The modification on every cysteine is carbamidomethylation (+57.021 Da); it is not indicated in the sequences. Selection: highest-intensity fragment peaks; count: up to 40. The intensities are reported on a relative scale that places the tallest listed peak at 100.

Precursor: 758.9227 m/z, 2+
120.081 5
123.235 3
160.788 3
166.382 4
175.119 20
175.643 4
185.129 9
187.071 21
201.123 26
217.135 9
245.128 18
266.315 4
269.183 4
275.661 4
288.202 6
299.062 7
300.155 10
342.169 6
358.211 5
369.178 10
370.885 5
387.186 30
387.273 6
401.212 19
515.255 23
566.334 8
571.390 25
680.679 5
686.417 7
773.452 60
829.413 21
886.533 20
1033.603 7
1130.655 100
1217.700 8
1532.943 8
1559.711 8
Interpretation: GQ[+0.9840]LSPFISDALVLR (firm, 99%)
Modified residues: deamidation on Q2
Precursor error: +0.8 ppm
Cleavages seen: 11 of 13
From protein: Single-strand DNA endonuclease ASTE1 (ASTE1, Q2TB18)
Residues: 336-349
Residues the ladder does not order: G1-Q2, A10-L11
What each peak is:
120.081 5 immonium F
123.235 3 ?
160.788 3 ?
166.382 4 ?
175.119 20 y1
175.643 4 ?
185.129 9 int AL
187.071 21 b2
201.123 26 int LS
217.135 9 int PF-CO
245.128 18 int PF
266.315 4 ?
269.183 4 ?
275.661 4 ?
288.202 6 y2
299.062 7 ?
300.155 10 b3
342.169 6 ?
358.211 5 int PFI
369.178 10 b4-H2O
370.885 5 ?
387.186 30 b4
387.273 6 y3
401.212 19 ?
515.255 23 ?
566.334 8 ?
571.390 25 y5
680.679 5 ?
686.417 7 y6
773.452 60 y7
829.413 21 ?
886.533 20 y8
1033.603 7 y9
1130.655 100 y10
1217.700 8 y11
1532.943 8 ?
1559.711 8 ?

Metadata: This one is from Homo sapiens. The peptides come from proteins digested with trypsin. Fragmentation mode: HCD.